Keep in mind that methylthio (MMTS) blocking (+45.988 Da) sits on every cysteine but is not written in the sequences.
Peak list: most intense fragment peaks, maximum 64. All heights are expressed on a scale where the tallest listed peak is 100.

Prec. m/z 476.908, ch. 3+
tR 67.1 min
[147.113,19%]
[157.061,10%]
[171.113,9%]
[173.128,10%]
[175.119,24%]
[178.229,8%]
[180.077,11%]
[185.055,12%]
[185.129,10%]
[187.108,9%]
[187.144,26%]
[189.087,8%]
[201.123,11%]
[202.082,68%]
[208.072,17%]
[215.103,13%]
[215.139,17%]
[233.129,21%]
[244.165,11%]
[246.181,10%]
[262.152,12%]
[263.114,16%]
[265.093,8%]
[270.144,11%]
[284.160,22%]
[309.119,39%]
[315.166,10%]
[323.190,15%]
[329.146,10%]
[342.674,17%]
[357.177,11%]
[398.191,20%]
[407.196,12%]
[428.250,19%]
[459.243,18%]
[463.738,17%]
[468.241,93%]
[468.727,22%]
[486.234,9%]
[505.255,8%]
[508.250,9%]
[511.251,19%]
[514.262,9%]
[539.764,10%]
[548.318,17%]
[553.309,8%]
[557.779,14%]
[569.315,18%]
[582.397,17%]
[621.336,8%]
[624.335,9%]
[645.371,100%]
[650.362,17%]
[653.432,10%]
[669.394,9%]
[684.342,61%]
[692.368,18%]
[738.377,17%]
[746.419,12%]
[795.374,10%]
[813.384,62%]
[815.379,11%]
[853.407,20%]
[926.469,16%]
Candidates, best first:
#1 SNLSTLEN[Deamidated]GHLSR	99%
Formula: C58H97N19O23
Calculated mass: 1427.7005 Da
Bonds covered: 9 of 12
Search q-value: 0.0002
Organism: Mus musculus
Ion assignments: 175.119 -> y(1), 185.055 -> b(2)-NH3, 202.082 -> b(2), 262.152 -> y(2), 315.166 -> b(3), 342.674 -> y(6)(2+), 398.191 -> y(7)-H2O(2+), 407.196 -> y(7)(2+), 463.738 -> y(8)(2+), 505.255 -> y(9)-H2O(2+), 514.262 -> y(9)(2+), 557.779 -> y(10)(2+), 569.315 -> y(5), 684.342 -> y(6), 795.374 -> y(7)-H2O, 813.384 -> y(7), 926.469 -> y(8)

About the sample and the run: Species sampled: Mus musculus. The sample: strain: TSGFP trophoblast stem cell line; material: trophoblast stem cells; genotype: Tbl1x-3xFlag overexpression; treatment: PD0325901; dose: 3 µM; extract: anti-FLAG co-immunoprecipitation of nuclear extract, on-bead digest; method: Orbitrap Fusion Lumos. Protease: trypsin. The data were collected using HCD fragmentation.